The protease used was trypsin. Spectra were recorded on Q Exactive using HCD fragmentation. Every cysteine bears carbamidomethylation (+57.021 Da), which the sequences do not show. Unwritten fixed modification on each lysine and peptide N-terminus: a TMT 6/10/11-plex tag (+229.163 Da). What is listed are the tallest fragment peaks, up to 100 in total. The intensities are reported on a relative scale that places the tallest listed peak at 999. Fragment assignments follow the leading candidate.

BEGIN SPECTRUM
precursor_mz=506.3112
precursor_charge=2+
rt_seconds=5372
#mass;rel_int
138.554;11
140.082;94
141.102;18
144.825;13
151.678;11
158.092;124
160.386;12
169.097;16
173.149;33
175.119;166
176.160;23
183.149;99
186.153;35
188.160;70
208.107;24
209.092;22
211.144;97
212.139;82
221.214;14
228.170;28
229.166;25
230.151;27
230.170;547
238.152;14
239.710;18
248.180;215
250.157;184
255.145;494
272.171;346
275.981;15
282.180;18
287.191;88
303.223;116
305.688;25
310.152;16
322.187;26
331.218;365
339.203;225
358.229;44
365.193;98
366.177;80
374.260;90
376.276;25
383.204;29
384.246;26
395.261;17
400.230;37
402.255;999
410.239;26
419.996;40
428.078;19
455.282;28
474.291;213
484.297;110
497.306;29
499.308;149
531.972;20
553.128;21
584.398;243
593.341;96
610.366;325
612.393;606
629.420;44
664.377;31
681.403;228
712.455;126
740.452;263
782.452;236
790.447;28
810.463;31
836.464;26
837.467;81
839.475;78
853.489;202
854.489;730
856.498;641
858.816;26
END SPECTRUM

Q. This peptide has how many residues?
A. Peptide length = 7 residues.

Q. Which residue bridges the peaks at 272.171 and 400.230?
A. Gap of 128.059 observed, consistent with residue mass 128.059 for glutamine (Q).

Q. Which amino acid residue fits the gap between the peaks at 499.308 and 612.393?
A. The difference is 113.085, which corresponds to leucine or isoleucine (L/I), residue mass 113.084.

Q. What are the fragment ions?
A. 175.119: y1, 272.171: y2, 400.230: y3, 610.366: y5, 305.688: y5++, 681.403: y6, 331.218: b1, 402.255: b2, 499.308: b3, 612.393: b4, 740.452: b5, 158.092: y1-NH3, 255.145: y2-NH3, 383.204: y3-NH3, 593.341: y5-NH3, 664.377: y6-NH3, 384.246: b2-H2O, 303.223: a1, 374.260: a2, 584.398: a4, 712.455: a5, 497.306: precursor-H2O++, 141.102: int. AP-CO, 169.097: int. AP, 183.149: int. PI-CO, 211.144: int. PI, 282.180: int. API, 339.203: int. PIQ, 410.239: int. APIQ, 230.170: tag ion

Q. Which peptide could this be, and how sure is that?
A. TAPIQPR (prob. 0.99)

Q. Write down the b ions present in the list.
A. b1, b2, b3, b4 and b5.

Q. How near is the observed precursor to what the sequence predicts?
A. Theory gives m/z 506.3111; the error is then +0.3 ppm.

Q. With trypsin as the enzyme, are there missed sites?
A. There are none.

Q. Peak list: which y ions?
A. y1, y2, y3, y5 and y6.